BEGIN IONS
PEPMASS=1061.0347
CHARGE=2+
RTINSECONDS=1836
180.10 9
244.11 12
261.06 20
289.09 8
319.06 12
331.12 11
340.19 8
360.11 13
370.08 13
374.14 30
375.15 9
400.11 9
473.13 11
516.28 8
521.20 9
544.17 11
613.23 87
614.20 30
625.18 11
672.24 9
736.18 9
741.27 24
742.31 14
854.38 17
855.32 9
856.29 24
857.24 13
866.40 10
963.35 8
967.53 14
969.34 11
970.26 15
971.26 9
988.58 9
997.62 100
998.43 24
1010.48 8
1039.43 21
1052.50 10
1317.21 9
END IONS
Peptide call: LM[+15.9949]LLM[+15.9949]GLSEMNPSQALANR
Estimated confidence: tentative
Close rivals: LM[+15.9949]LLMGLSEM[+15.9949]NPSQALANR (speculative)
These differ only in where the modification sits.
Source protein: Integrator complex subunit 2 (IntS2, Q9VX31)
Position in protein: 230-248
Protein's organism: Drosophila melanogaster
Observed mass: 2120.055 Da
Interpreted peaks for the first candidate: {"b(3)": 374.14, "y(7)-H2O": 741.27, "y(8)": 856.29, "b(2)": 261.06, "y(9)": 970.26, "y(7)-H2O M+1": 742.31, "y(3)": 360.11, "y(8) M+1": 857.24, "y(5)": 544.17, "y(4)": 473.13, "y(9) M+1": 971.26, "y(6)": 672.24, "b(3) M+1": 375.15, "y(2)": 289.09}

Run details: The study covers Drosophila melanogaster and Homo sapiens. The sample: strain: S2. The enzyme used for digestion was trypsin. MS/MS acquired on Orbitrap Fusion. Fragment masses are of low resolution, good to about 0.5 m/z.